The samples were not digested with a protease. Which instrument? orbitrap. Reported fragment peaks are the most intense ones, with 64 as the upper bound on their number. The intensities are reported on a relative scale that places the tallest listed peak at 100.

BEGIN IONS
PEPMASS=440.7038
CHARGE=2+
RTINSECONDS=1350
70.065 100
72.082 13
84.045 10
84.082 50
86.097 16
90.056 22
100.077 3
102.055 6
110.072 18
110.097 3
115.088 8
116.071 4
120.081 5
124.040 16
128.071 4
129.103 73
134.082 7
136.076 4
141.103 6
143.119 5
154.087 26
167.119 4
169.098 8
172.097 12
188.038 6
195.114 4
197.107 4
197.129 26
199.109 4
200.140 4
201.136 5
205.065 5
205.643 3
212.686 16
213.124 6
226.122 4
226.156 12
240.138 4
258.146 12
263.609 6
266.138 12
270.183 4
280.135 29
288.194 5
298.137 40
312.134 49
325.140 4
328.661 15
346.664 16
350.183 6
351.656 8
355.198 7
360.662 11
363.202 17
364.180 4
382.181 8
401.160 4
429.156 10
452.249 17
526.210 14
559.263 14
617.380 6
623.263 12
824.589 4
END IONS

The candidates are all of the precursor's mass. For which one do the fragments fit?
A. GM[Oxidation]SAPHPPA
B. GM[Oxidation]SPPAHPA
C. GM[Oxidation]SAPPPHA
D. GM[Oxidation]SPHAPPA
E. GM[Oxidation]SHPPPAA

Which one? E, GM[Oxidation]SHPPPAA.

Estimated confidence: almost certain
Identified fragments: 70.065: P immonium | 90.056: y(1) | 110.072: H immonium | 205.065: b(2) | 258.146: y(3) | 263.609: b(5)++ | 312.134: b(6)++ | 351.656: b(7)-H2O++ | 355.198: y(4) | 360.662: b(7)++ | 363.202: int(PPPA) | 401.160: a(4) | 429.156: b(4) | 452.249: y(5) | 526.210: b(5) | 559.263: b(6)-CH4SO | 623.263: b(6)